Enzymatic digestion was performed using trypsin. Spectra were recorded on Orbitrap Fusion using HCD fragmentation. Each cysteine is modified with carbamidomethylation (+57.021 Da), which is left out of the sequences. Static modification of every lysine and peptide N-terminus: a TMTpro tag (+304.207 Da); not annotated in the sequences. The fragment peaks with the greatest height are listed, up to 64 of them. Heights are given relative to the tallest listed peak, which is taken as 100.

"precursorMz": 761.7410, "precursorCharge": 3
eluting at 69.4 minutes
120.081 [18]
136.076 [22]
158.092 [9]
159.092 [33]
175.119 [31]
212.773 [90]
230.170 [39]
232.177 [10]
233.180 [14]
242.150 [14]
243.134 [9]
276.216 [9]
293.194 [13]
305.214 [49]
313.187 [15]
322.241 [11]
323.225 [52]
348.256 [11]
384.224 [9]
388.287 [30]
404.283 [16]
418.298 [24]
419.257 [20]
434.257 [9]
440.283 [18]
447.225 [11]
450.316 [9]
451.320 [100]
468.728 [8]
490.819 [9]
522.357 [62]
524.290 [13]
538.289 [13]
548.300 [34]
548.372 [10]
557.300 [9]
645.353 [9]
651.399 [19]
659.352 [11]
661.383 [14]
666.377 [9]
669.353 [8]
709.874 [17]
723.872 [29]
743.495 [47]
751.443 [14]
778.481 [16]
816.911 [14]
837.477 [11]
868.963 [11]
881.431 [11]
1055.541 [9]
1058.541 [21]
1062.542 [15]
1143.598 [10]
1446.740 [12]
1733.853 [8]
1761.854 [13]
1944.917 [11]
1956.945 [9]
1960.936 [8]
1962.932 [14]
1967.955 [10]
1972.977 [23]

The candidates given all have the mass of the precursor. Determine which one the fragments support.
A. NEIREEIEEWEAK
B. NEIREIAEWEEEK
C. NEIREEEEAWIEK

Answer: A
Count the b and y ions that match: 15 for A, 5 for B and 6 for C.

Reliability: 99%
Annotated peaks: 451.320 [y1], 522.357 [y2], 651.399 [y3], 837.477 [y4], 669.353 [y8++], 419.257 [b1], 548.300 [b2], 661.383 [b3], 538.289 [b6++], 659.352 [b8++], 1446.740 [b9], 723.872 [b9++], 816.911 [b10++], 1761.854 [b11], 881.431 [b11++], 1058.541 [b6-NH3], 159.092 [Imm-W], 305.214 [whole tag]